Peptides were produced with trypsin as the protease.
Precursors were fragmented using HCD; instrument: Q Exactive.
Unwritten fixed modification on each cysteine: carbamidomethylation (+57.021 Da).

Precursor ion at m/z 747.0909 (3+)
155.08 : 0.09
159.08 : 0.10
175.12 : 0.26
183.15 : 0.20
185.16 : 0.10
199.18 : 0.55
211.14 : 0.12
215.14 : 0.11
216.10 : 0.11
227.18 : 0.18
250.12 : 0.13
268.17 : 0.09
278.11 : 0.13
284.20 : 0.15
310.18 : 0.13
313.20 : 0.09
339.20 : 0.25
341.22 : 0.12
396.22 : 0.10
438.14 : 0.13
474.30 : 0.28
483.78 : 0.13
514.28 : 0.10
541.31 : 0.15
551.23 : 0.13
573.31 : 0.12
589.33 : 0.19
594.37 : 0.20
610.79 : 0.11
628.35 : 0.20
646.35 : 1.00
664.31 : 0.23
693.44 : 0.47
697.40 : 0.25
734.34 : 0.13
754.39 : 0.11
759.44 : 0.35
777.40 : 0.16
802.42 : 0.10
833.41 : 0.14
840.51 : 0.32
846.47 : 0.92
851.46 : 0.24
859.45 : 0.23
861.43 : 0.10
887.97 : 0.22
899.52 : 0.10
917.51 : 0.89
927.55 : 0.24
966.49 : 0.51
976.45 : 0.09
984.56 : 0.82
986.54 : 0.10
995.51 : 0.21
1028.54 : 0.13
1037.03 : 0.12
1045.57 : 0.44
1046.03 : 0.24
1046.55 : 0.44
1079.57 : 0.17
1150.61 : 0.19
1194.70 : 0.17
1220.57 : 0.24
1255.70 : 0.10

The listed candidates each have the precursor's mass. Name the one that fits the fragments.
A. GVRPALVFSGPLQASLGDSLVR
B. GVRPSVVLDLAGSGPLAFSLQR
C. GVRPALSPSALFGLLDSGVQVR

GVRPALVFSGPLQASLGDSLVR, candidate A.

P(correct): 99%
Identified fragments:
m/z 155.08: internal GP
m/z 159.08: internal AS
m/z 175.12: y1
m/z 183.15: internal PL-CO
m/z 211.14: internal PL
m/z 268.17: internal GPL
m/z 284.20: internal ALV
m/z 313.20: b3
m/z 339.20: internal PLQ
m/z 396.22: internal GPLQ
m/z 474.30: y4
m/z 483.78: b10-H2O++
m/z 514.28: y10-H2O++
m/z 541.31: b11++
m/z 589.33: y5
m/z 594.37: b6
m/z 628.35: y12++
m/z 646.35: y6
m/z 693.44: b7
m/z 697.40: b14++
m/z 759.44: y7
m/z 840.51: b8
m/z 846.47: y8
m/z 917.51: y9
m/z 927.55: b9
m/z 984.56: b10
m/z 1028.54: y10-NH3
m/z 1045.57: y10
m/z 1194.70: b12
m/z 1255.70: y12